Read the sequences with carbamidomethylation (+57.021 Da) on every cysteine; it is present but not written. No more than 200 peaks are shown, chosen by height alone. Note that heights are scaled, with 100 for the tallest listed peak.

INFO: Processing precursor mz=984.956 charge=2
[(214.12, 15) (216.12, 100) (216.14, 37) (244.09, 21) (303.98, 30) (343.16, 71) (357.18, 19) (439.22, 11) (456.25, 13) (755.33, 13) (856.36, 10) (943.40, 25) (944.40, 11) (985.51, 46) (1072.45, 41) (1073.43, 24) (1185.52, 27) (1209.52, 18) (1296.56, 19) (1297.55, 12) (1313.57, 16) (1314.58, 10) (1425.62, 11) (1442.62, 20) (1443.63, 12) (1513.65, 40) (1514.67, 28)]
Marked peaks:
439.22 → y3
755.33 → y6
856.36 → y7
943.40 → y8
1072.45 → y9
1185.52 → y10
1313.57 → y11
1442.62 → y12
1513.65 → y13
214.12 → b2
343.16 → b3
456.25 → b4
1296.56 → y11-NH3
1425.62 → y12-NH3
244.09 → internal NE
357.18 → internal NEI
944.40 → y8 isotope
1314.58 → y11 isotope
1443.63 → y12 isotope
Plausible peptides:
- VNEIAEQLESTNSDYEK (99%)
Mods: none
Formula: C82H129N21O35
Explained intensity: 58%
Bond coverage: 11 of 16
Observed mass: 1967.897 Da

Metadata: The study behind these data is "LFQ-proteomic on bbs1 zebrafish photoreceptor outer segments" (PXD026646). Organism of origin: Danio rerio. Recorded for this sample: material: photoreceptor outer segments (retina); genotype: wild type sibling; time: adult, 5 months; extract: sucrose gradient enriched outer segments. Proteins were subjected to digestion with trypsin. MS/MS on Q Exactive HF, fragmentation by HCD.